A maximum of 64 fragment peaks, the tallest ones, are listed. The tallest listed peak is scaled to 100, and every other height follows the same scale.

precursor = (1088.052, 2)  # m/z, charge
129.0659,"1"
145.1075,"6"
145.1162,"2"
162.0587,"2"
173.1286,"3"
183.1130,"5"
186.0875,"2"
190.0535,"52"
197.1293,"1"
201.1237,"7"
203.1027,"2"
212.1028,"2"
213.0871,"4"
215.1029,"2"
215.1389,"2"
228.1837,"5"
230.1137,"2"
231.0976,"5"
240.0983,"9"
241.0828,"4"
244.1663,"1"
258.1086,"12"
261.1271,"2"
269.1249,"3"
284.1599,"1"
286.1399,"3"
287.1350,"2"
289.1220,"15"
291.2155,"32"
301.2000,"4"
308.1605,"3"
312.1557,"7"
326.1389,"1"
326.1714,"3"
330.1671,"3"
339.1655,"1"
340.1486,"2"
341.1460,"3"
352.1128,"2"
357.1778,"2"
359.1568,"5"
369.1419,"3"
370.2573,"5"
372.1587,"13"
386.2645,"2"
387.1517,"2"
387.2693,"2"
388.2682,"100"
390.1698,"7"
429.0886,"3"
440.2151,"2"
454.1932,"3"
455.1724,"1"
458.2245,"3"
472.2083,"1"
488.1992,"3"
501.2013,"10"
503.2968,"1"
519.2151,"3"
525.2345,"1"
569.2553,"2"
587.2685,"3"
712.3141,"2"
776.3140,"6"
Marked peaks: 291.2155 is y1, 388.2682 is y2, 503.2968 is y3, 190.0535 is b1, 289.1220 is b2, 390.1698 is b3, 519.2151 is b4, 776.3140 is b6, 370.2573 is y2-H2O, 326.1714 is b3-CH4SO, 372.1587 is b3-H2O, 501.2013 is b4-H2O, 712.3141 is b6-CH4SO, 162.0587 is a1, 261.1271 is a2, 173.1286 is internal VT-CO, 183.1130 is internal VT-H2O, 186.0875 is internal GQ, 197.1293 is internal TL-H2O, 201.1237 is internal VT, 203.1027 is internal TE-CO, 212.1028 is internal QT-H2O, 213.0871 is internal DP, 215.1029 is internal VD, 215.1389 is internal TL, 230.1137 is internal QT, 231.0976 is internal TE, 240.0983 is internal EQ-H2O, 258.1086 is internal EQ, 269.1249 is internal GQT-H2O, 286.1399 is internal VDA, 287.1350 is internal GQT, 312.1557 is internal VDP, 330.1671 is internal VTE, 339.1655 is internal QEV-H2O, 341.1460 is internal TEQ-H2O, 357.1778 is internal QEV, 359.1568 is internal TEQ, 369.1419 is internal EQE-H2O, 387.1517 is internal EQE, 458.2245 is internal VTEQ, 488.1992 is internal TEQE
Rank 1: [Acetyl]-M[Oxidation]VTEQEVDAIGQTLVDPK[iTRAQ4plex]
Chance of being right: 90%
Mods: acetylation on the N-terminus, oxidation on M1 and an iTRAQ 4-plex tag on K18 | Chemical formula: C90[13C]3H155N22[15N]O34S | Calculated mass: 2174.0899 Da | Explained intensity: 87% | Backbone bonds with an ion: 8 of 17 | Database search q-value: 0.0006 | Protein: Deoxyhypusine hydroxylase (DOHH, Q9BU89) | Organism: Homo sapiens | Order not fixed by the main ion series: Q5-E6, V7-V15

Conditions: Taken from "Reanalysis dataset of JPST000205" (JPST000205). The analysed material came from Homo sapiens. Experimental condition: strain: HCT116; material: cells; health: colorectal cancer; itraq mix: metastatic clone (116, 117) vs non-metastatic parent clone (114, 115). Proteins were subjected to digestion with trypsin. Measurements were performed with LTQ Orbitrap Velos as the instrument.